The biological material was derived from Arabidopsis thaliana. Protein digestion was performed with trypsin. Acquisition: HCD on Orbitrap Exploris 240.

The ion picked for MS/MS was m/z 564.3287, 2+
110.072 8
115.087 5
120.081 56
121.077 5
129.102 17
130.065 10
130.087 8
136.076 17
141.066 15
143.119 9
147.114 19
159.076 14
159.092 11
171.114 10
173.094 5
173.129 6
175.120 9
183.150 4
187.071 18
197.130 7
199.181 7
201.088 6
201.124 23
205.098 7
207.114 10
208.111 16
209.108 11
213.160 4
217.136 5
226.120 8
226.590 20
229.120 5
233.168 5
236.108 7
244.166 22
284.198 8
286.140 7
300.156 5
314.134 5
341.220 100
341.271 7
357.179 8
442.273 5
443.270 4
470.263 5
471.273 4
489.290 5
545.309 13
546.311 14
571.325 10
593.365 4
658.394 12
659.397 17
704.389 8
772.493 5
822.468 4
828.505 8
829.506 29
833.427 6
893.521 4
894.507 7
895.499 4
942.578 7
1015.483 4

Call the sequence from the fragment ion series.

With a charge of 2+, the precursor at m/z 564.3287 amounts to 1126.643 Da as a neutral molecule.

From a start of water plus a proton (19.018), the y ions read from the C-terminal end:
y1 147.114: +128.096 = K
y2 244.166: +97.052 = P
y3 341.220: +97.054 = P
y5 545.309: +204.089 = possibly F + G
y6 658.394: +113.085 = L/I
y8 828.505: +170.111 = possibly A + V, or G + L/I
Final y -> MH+: 299.15 = possibly L/I + W

b series | from N-terminus | start H+ (1.007):
b ion 187.071: +186.064 = possibly W, or A + D, or E + G
b ion 300.156: +113.085 = L/I
b ion 357.179: +57.023 = G
b ion 470.263: +113.084 = L/I

From these steps alone: <186.064>LGLL<204.089>PPK. L stands for leucine or isoleucine, which have the same mass.

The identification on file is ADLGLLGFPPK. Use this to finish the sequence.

186.064: AD, 186.064 by calculation
204.089: GF, 204.090 by calculation
The peptide's calculated mass is 1126.639 Da.

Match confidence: 99%
Identified fragments:
147.11	y1
244.17	y2
341.22	y3
545.31	y5
658.39	y6
828.51	y8
187.07	b2
300.16	b3
357.18	b4
470.26	b5
129.10	y1-H2O
130.09	y1-NH3
159.08	a2
284.20	int(LGL)
286.14	int(DLG)
120.08	Imm-F